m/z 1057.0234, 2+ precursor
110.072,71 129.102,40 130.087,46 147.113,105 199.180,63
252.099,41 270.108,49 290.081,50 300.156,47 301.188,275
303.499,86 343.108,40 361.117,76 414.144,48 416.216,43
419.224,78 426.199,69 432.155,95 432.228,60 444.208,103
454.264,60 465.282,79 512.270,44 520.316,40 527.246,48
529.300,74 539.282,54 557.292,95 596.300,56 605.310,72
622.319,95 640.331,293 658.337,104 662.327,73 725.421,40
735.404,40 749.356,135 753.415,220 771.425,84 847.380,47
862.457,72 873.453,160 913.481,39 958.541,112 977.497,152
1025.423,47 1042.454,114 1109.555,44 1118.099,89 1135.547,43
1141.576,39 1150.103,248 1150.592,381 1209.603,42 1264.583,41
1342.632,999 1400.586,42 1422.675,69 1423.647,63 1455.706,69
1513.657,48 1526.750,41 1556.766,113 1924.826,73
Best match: SGIGEITIPENEPGSSIMPGK (90%)
PTMs: none | Formula: C90H149N23O33S | Calculated mass: 2112.0409 Da | Precursor mass error: -4.1 ppm | Matched intensity: 48% | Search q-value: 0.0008 | Measured neutral mass: 2112.032 Da
Fragment assignments: 147.113 y1 | 301.188 y3 | 432.228 y4 | 873.453 y9 | 1342.632 y13 | 1455.706 y14 | 1556.766 y15 | 444.208 b5 | 557.292 b6 | 658.337 b7 | 771.425 b8 | 129.102 y1-18 | 130.087 y1-17 | 426.199 b5-18 | 539.282 b6-18 | 640.331 b7-18 | 753.415 b8-18 | 416.216 a5 | 529.300 a6 | 300.156 int(IGE)

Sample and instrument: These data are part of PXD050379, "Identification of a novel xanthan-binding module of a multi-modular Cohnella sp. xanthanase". Sample source (organism): Cohnella sp. A xanthan-degrading Cohnella sp. isolate from spoiled food thickener was grown on LB, glucose mineral medium or xanthan mineral medium. Culture supernatant secretomes (three biological replicates per medium) were compared by label-free proteomics to find xanthan-induced enzymes, leading to the xanthanase CspXan9 and its novel CBM66 xanthan-binding module. Sample conditions: strain: 56 VKM B-36720; genome: JAZDQE000000000; material: culture supernatant (secretome); extract: in-gel tryptic digest. The peptides result from digestion with trypsin. Peptides were fragmented with HCD and the spectra were recorded on Q Exactive HF.